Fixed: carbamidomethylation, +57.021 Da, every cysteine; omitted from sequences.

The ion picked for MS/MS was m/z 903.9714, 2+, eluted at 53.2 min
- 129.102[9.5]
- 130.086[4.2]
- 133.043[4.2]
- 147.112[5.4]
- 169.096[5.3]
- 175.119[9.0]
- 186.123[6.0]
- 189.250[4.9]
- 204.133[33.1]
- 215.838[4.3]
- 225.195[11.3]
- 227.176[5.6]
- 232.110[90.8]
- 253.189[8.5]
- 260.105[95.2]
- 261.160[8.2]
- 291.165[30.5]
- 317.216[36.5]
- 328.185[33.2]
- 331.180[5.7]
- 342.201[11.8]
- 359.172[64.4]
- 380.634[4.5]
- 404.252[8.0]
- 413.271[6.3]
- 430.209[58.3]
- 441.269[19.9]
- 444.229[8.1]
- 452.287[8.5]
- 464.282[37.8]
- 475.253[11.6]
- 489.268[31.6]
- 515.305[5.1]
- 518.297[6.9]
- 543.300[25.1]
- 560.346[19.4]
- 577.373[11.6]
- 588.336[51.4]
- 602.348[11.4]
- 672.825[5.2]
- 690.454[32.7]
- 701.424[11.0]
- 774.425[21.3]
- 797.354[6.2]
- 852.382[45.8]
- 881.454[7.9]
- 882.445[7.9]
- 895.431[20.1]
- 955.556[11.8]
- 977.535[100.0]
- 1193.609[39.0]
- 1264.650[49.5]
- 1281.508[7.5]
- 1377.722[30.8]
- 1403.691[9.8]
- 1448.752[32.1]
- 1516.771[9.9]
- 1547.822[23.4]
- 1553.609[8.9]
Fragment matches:
147.112: y1 +K
204.133: y2 +G
291.165: y3 +S
404.252: y4 +L
518.297: y5 +N
955.556: y9
1193.609: y11 +TD[+21.9819]
1264.650: y12 +A
1377.722: y13 +L
1448.752: y14 +A
1547.822: y15 +V
774.425: y15^2
260.105: b2 +CV
359.172: b3 +V
430.209: b4 +A
543.300: b5 +L
852.382: b8 +ATD[+21.9819]
1403.691: b13
1516.771: b14 +L
129.102: y1-H2O
130.086: y1-NH3
186.123: y2-H2O
133.043: a1
232.110: a2
331.180: a3
227.176: int(IL)
Candidates:
#1 CVVALATDPNILNLSGK with a sodium ion in place of a proton (+21.982 Da); the site is not settled - highly likely
Neutral mass: 1805.928 Da

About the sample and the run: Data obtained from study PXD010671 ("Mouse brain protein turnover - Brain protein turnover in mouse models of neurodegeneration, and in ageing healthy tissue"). Sample from Mus musculus. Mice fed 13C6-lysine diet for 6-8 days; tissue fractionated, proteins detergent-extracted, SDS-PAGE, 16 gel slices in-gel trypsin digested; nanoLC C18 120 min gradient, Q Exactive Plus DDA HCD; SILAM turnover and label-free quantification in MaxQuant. Proteolysis: trypsin. How were the ions fragmented? By HCD.